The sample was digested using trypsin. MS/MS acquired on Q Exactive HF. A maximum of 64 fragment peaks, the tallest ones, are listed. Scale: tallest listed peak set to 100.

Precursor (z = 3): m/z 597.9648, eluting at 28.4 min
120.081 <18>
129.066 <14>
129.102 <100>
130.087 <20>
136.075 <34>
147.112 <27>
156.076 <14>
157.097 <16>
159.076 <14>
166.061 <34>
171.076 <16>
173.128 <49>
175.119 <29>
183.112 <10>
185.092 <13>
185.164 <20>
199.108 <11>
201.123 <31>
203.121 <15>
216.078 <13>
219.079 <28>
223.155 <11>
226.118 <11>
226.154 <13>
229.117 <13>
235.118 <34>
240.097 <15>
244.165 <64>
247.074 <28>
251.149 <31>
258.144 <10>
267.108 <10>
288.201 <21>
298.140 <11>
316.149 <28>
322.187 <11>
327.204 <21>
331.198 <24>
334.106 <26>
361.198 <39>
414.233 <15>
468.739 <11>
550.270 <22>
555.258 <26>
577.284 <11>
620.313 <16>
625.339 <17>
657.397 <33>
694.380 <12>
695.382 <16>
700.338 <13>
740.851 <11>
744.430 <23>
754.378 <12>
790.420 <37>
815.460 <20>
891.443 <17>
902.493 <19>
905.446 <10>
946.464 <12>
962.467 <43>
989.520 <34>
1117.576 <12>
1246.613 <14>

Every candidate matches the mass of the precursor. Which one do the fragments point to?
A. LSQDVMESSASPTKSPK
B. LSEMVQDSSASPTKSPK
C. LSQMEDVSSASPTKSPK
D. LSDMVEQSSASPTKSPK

Final answer: D, LSDMVEQSSASPTKSPK.

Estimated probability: 99%
Fragment matches: 147.112 is y1; 244.165 is y2; 331.198 is y3; 657.397 is y6; 744.430 is y7; 815.460 is y8; 902.493 is y9; 989.520 is y10; 1117.576 is y11; 1246.613 is y12; 201.123 is b2; 316.149 is b3; 129.102 is y1-H2O; 130.087 is y1-NH3; 226.154 is y2-H2O; 157.097 is y3-H2O^2+; 183.112 is b2-H2O; 298.140 is b3-H2O; 173.128 is a2; 327.204 is int(PTK); 334.106 is int(SDM); 414.233 is int(SPTK)